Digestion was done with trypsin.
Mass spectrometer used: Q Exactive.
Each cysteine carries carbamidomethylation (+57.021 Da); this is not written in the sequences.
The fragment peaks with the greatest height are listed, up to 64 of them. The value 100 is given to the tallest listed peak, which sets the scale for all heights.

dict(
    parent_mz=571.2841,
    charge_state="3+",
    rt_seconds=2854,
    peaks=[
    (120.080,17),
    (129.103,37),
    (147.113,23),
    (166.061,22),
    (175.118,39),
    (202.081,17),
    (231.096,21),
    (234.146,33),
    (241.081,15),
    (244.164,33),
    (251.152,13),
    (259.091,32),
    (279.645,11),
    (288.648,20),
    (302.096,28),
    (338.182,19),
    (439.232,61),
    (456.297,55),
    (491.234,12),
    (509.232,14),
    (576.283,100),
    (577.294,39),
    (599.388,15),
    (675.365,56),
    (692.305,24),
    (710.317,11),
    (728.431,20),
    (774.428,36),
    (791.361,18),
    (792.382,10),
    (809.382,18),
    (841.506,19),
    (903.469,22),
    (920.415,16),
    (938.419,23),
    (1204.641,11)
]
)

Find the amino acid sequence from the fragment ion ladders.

Converting the precursor at m/z 571.2841 (3+) to neutral mass gives 1710.830 Da.

y series from the C-terminal end, starting value H2O + H+ (19.018):
y1 175.118: +156.100 = R
y2 338.182: +163.064 = Y
y3 439.232: +101.050 = T
y4 576.283: +137.051 = H
y5 675.365: +99.082 = V
y6 774.428: +99.063 = V
y7 903.469: +129.041 = E
Last y ion to whole peptide (MH+): 808.37 = a gap of unknown composition

In the b series, reading runs from the N-terminus and begins at a proton (1.007):
b2 259.091: +258.084 = possibly E + E
b4 509.232: +250.141 = a gap that could be H + L/I
b6 710.317: +201.085 = a gap that could be N + S
b7 809.382: +99.065 = V
b8 938.419: +129.037 = E

Putting the steps together: [gap 258.084][gap 250.141][gap 201.085]VEVVHTYR. This is not a full sequence.

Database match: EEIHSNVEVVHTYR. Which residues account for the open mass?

EE accounts for the 258.084 gap (calc. 258.085).
IH accounts for the 250.141 gap (calc. 250.143).
SN accounts for the 201.085 gap (calc. 201.075).
Its calculated mass is 1710.833 Da, and the precursor gives 1710.830.

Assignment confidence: secure, 99%
Matched peaks: y1 (175.118); internal SN (202.081); a2 (231.096); b2-H2O (241.081); internal IH (251.152); b2 (259.091); y4-H2O++ (279.645); y4++ (288.648); y2 (338.182); y3 (439.232); b4-H2O (491.234); b4 (509.232); y4 (576.283); y5 (675.365); b6-H2O (692.305); b6 (710.317); y6 (774.428); b7-H2O (791.361); b7 (809.382); y7 (903.469); b8-H2O (920.415); b8 (938.419)